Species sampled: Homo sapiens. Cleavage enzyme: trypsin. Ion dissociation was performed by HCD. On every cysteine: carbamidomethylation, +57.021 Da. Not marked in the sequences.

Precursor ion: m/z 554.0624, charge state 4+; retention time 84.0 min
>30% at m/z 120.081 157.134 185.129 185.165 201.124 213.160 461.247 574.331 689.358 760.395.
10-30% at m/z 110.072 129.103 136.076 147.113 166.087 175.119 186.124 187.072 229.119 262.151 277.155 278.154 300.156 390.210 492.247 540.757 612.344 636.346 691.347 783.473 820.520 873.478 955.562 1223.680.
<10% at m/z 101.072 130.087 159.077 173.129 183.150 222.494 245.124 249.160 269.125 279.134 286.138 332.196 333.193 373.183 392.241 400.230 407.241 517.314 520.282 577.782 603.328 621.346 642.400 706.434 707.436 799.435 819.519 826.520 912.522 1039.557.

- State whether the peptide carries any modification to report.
  The answer is no.

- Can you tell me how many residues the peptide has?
  Residues: 21.

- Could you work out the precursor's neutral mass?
  That works out to 2212.220 Da: (m/z − 1.00728) × 4.

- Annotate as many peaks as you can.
  y1 (175.119), y2 (262.151), y3 (390.210), y4 (461.247), y5 (574.331), y6 (689.358), y7 (760.395), y8 (873.478), b2 (185.129), b3 (332.196), b5 (517.314), b8 (826.520), b9 (955.562), b12++ (621.346), b18++ (912.522), y2-NH3 (245.124), y3-NH3 (373.183), b12-H2O (1223.680), b12-H2O++ (612.344), a2 (157.134), int(GT) (159.077), int(TV-CO) (173.129), int(LV-CO) (185.165), int(GK) (186.124), int(AD) (187.072), int(TV) (201.124), int(LV) (213.160), int(VE) (229.119), int(LAD) (300.156), int(FGK) (333.193), imm. Q (101.072), imm. F (120.081)

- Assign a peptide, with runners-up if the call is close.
  LAFGKPLVEQGTVLADIAQSR
Probability correct: 0.99

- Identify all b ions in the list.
  b2, b3, b5, b8, b9, b12 and b18.

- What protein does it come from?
  Acyl-CoA dehydrogenase family member 10 (ACAD10, Q6JQN1), residues 944 to 964.

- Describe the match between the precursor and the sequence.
  The error is -0.5 ppm relative to the theoretical m/z of 554.0627.